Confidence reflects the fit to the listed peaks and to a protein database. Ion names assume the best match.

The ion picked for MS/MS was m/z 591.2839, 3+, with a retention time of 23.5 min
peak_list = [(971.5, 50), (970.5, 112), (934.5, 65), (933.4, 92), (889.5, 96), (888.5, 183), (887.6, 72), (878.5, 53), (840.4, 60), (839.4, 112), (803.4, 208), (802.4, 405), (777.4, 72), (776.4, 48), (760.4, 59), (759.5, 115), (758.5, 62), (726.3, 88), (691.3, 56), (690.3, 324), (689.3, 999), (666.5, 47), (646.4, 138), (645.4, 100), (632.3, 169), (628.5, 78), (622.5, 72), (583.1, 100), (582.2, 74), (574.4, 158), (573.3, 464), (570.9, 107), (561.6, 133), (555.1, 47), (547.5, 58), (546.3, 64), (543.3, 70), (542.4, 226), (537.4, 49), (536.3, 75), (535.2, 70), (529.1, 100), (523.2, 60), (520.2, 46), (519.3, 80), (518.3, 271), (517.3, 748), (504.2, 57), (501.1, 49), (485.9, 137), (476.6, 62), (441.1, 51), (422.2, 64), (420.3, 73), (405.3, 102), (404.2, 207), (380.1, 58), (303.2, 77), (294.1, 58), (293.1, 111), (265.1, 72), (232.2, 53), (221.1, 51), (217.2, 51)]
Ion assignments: 517.3 -> y_4, 632.3 -> y_5, 689.3 -> y_6, 802.4 -> y_7, 933.4 -> y_8, 726.3 -> b_6, 839.4 -> b_7, 970.5 -> b_8, 485.9 -> b_8(2+), 542.4 -> b_9(2+), 570.9 -> b_10(2+), 628.5 -> b_11(2+), 303.2 -> a_3, 518.3 -> y_4 M+1, 690.3 -> y_6 M+1, 803.4 -> y_7 M+1, 840.4 -> b_7 M+1, 934.5 -> y_8 M+1, 971.5 -> b_8 M+1
Candidates, best first:
* N[Deamidated]SKHEELMLGDPC[Carbamidomethyl]LK (90%)
Elemental formula: C74H122N20O26S2
Monoisotopic mass: 1770.8281 Da
Error: +1.0 ppm
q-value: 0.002
Taxon: Homo sapiens
Order not fixed by the main ion series: N1-E6, P12-K15

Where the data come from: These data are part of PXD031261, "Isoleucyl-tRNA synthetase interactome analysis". The material is from Homo sapiens. Conditions of this sample: strain: HEK293T; material: cells (anti-Flag affinity purification eluate); treatment: bait: Flag-tagged IARS1 construct; extract: anti-Flag immunoprecipitation, in-gel trypsin digest. The protein sample was treated with trypsin for digestion. The data come from Orbitrap Fusion Lumos. Low-resolution MS/MS; allow 0.5 m/z on fragment masses.